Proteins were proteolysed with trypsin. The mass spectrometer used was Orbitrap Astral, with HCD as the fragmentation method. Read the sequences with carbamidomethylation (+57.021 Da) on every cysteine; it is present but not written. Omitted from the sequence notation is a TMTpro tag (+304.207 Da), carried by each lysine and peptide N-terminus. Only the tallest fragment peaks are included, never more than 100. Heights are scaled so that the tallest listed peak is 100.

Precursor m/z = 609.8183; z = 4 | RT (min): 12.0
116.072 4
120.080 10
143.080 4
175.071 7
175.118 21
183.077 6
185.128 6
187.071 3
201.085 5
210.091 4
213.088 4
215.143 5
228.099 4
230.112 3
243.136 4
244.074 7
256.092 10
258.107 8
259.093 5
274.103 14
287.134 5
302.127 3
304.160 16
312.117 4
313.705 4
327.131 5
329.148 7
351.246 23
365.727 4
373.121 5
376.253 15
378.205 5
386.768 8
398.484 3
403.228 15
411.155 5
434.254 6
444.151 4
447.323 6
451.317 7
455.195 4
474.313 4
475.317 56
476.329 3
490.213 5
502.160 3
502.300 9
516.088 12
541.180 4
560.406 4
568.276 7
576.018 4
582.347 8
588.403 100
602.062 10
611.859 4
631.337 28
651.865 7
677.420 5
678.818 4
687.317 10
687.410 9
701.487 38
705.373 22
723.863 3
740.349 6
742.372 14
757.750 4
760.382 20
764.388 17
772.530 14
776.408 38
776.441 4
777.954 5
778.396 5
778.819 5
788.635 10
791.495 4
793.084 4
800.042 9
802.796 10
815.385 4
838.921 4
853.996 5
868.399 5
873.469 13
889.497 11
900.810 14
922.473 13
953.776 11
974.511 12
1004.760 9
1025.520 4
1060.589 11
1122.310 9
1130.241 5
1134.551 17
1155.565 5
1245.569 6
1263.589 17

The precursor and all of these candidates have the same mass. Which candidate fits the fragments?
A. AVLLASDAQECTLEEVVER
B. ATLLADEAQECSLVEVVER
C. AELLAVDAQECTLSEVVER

Answer: A

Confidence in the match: 0.99
Fragment ions:
b3 588.403
b2 475.317
b4 701.487
y5 631.337
y1 175.118
y6 760.382
y10 1263.589
y9 1134.551
y2 304.160
b1 376.253
y3 403.228
y6-H2O 742.372
b5 772.530
int. ASD 274.103
y7 873.469
y8 974.511
int. ASD-H2O 256.092
y11-H2O^2+ 687.317
y4 502.300
int. QE 258.107
int. LA 185.128
a2 447.323
y10-H2O 1245.569
y2-NH3 287.134
int. EE 259.093
y15^2+ 868.399
a3 560.406
y4-NH3^2+ 243.136
int. DA 187.071
int. QE-CO 230.112